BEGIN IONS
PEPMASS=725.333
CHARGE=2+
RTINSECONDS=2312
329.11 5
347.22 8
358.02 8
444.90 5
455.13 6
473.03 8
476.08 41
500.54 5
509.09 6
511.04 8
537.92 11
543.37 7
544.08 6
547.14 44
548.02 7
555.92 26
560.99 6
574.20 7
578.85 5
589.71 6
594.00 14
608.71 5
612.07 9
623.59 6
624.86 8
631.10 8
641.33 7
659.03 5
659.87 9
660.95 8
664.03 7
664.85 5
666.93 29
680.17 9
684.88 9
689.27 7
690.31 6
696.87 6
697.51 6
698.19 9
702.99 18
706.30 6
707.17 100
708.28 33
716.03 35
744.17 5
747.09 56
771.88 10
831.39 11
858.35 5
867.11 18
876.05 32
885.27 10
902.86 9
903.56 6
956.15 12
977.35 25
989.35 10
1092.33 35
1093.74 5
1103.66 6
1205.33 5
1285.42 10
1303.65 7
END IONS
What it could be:
#1 EDIDTESLAEEAK (99%)
Matched intensity: 47%
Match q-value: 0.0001
Observed mass: 1448.651 Da
Order not shown by the fragments: E1-D2, S7-L8, E10-K13
What each peak is: 747.09 (y7) | 547.14 (y5) | 476.08 (y4) | 1092.33 (y10) | 716.03 (precursor-H2O^2) | 876.05 (y8) | 555.92 (b5-H2O) | 977.35 (y9) | 702.99 (b6) | 956.15 (b9-H2O) | 1285.42 (b12-H2O) | 885.27 (b8-H2O) | 684.88 (b6-H2O) | 473.03 (b4) | 358.02 (b3) | 574.20 (b5) | 548.02 (y5 13C) | 455.13 (b4-H2O) | 329.11 (y3-H2O) | 444.90 (a4) | 1205.33 (y11) | 858.35 (y8-H2O)

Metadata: For digestion, trypsin was used. Tandem mass spectra were obtained on Orbitrap Fusion Lumos by means of CID fragmentation. Fragments were measured at unit resolution, so match them within 0.5 m/z.